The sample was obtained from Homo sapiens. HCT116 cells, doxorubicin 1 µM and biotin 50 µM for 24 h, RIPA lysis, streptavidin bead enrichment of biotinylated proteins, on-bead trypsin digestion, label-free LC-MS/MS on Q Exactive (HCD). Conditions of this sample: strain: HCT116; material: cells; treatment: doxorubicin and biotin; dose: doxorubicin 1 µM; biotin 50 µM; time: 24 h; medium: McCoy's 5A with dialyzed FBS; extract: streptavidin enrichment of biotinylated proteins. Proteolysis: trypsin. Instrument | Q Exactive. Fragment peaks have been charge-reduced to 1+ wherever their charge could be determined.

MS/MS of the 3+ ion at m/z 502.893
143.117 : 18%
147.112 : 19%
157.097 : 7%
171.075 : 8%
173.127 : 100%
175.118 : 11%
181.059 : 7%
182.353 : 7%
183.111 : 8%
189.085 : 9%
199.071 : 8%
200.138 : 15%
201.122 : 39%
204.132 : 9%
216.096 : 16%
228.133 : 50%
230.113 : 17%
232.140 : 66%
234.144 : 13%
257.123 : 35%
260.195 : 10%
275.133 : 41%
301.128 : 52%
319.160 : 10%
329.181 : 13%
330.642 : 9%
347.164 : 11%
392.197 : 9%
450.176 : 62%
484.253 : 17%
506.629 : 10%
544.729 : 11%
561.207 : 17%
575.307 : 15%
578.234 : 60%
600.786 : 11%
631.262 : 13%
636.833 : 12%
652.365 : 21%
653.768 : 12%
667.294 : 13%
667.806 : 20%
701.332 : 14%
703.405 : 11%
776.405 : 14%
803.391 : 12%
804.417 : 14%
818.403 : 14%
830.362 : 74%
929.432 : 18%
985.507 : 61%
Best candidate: TVYHAEEVQCDGR
Confidence: 99%
Modified residues: none
Chemical formula: C62H95N19O23S
Explained intensity: 54%
Bond coverage: 8 of 12
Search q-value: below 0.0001
Species: Homo sapiens
Peaks accounted for: 173.127 is a(2), 175.118 is y(1), 183.111 is b(2)-H2O, 200.138 is internal VQ-CO, 201.122 is b(2), 228.133 is internal VQ, 232.140 is y(2), 301.128 is internal YH, 330.642 is y(6)-NH3²⁺, 347.164 is y(3), 450.176 is y(4), 561.207 is y(5)-NH3, 578.234 is y(5), 653.768 is y(11)²⁺, 701.332 is b(6), 830.362 is b(7), 929.432 is b(8)